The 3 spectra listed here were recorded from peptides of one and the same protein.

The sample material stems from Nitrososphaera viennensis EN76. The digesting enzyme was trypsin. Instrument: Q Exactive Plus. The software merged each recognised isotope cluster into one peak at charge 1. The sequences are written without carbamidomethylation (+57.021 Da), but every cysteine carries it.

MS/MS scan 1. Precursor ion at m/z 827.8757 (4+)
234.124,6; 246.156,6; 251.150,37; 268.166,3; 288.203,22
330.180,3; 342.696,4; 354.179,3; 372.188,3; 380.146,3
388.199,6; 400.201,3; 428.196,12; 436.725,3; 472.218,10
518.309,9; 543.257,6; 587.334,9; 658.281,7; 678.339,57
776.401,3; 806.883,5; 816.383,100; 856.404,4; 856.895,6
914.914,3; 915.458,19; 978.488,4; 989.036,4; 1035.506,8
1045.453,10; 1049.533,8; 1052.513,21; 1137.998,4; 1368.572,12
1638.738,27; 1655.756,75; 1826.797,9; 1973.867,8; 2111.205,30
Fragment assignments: 246.156 is y2+; 251.150 is b2+; 268.166 is PAV internal; 388.199 is b7++; 428.196 is PAVC internal; 436.725 is b8++; 472.218 is PPYN internal; 518.309 is b5+; 543.257 is PPYNA internal; 658.281 is PPYNAD internal; 678.339 is b6+; 816.383 is y7+; 915.458 is y8+; 1035.506 is b9+; 1045.453 is b28+++; 1052.513 is y9+; 1826.797 is y16+; 1973.867 is y17+
Leading candidate: LHPAVCPPYNADFDGDEMNLHVPQSEEAR (firm, 99%)

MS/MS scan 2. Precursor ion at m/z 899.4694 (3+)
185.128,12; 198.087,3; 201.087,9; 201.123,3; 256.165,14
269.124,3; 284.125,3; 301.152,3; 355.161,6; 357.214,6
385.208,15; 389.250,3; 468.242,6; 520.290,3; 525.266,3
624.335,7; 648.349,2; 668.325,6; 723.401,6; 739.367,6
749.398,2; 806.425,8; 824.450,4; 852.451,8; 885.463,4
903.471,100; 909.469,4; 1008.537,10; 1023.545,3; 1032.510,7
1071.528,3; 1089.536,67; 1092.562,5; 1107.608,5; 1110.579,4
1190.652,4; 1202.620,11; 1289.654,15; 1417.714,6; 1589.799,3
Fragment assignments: 185.128 is b2+; 201.087 is AE internal; 201.123 is VT internal; 256.165 is b3+; 284.125 is EPG internal; 301.152 is TAQ internal; 355.161 is AEPG internal; 357.214 is a4+; 385.208 is b4+; 389.250 is y3+; 468.242 is PGEAI internal; 520.290 is y4+; 525.266 is PGEAIG internal; 648.349 is y5+; 668.325 is b7+; 739.367 is b8+; 749.398 is y6+; 806.425 is y7+; 824.450 is a9+; 852.451 is b9+; 885.463 is y8-H2O+; 903.471 is y8+; 909.469 is b10+; 1008.537 is b11+; 1032.510 is y9+; 1071.528 is y10-H2O+; 1089.536 is y10+; 1107.608 is b12+; 1190.652 is b13-H2O+; 1202.620 is y11+; 1289.654 is y12+; 1417.714 is y13+; 1589.799 is y15+
Leading candidate: ALAEPGEAIGVVTAQSIGEPGTQMTLR (firm, 99%)

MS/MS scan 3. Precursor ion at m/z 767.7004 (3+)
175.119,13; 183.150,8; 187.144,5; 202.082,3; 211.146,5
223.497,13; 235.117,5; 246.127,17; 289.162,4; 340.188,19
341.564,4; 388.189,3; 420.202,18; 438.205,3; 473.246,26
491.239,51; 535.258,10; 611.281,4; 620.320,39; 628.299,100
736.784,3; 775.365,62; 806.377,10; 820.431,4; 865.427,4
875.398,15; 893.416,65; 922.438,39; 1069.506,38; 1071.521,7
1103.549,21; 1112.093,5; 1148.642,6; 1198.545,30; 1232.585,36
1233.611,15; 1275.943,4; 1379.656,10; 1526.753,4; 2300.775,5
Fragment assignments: 175.119 is y1+; 183.150 is PL-CO internal; 202.082 is b2+; 211.146 is PL internal; 246.127 is y5++; 289.162 is y3+; 340.188 is PLE internal; 388.189 is y7++; 420.202 is y4+; 438.205 is b8-H2O++; 491.239 is y5+; 535.258 is y9++; 611.281 is y6-NH3+; 628.299 is y6+; 775.365 is y7+; 806.377 is b7+; 875.398 is b8-H2O+; 893.416 is b8+; 922.438 is y8+; 1069.506 is y9+; 1103.549 is b10+; 1198.545 is y10+; 1232.585 is b11+; 1379.656 is b12+
Leading candidate: SNYRDGLSPLEFFFHAMGGR (firm, 99%)

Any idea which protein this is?
Multifunctional fusion protein (rpoA, A0A060HJ87).

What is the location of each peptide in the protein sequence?
LHPAVCPPYNADFDGDEMNLHVPQSEEAR (501-529), SNYRDGLSPLEFFFHAMGGR (834-853), ALAEPGEAIGVVTAQSIGEPGTQMTLR (986-1012).

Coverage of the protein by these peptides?
76 out of 1322 residues (6%).